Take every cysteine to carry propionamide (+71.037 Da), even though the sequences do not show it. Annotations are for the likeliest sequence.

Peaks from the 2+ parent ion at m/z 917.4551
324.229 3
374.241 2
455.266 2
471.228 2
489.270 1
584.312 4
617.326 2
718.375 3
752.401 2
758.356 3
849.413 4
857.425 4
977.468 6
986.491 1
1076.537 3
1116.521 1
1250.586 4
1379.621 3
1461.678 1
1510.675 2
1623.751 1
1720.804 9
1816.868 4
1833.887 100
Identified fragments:
374.241 → y3 +VQK
489.270 → y4 +D
617.326 → y5 +Q
718.375 → y6 +T
849.413 → y7 +M
977.468 → y8 +Q
1076.537 → y9 +V
1250.586 → y10 +C
1379.621 → y11 +E
1510.675 → y12 +M
1623.751 → y13 +L
1720.804 → y14 +P
324.229 → b3 +LPL
455.266 → b4 +M
584.312 → b5 +E
758.356 → b6 +C
857.425 → b7 +V
1116.521 → b9 +QM
1833.887 → parent
471.228 → internal PLME
Leading candidate: LPLMECVQMTQDVQK
Confidence in the match: secure, 99%
Close rivals: none in contention
Molecular formula: C77H132N20O25S3
Calculated monoisotopic mass: 1832.8835 Da
Error: +6.6 ppm
Matched intensity: 95%
Backbone bonds with an ion: 12 of 14
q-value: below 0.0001
Measured neutral mass: 1832.896 Da

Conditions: The analysed material came from Homo sapiens. Cortex homogenised, sarkosyl-insoluble fraction isolated by ultracentrifugation, FASP trypsin digestion with acrylamide alkylation, C18 desalting; nanoElute C18 90 min gradient on timsTOF Pro in DDA-PASEF mode. Conditions of this sample: material: cerebral cortex; clinical group: chronic traumatic encephalopathy; extract: sarkosyl-insoluble fraction. Cleaved with trypsin. Analysis was carried out on timsTOF Pro.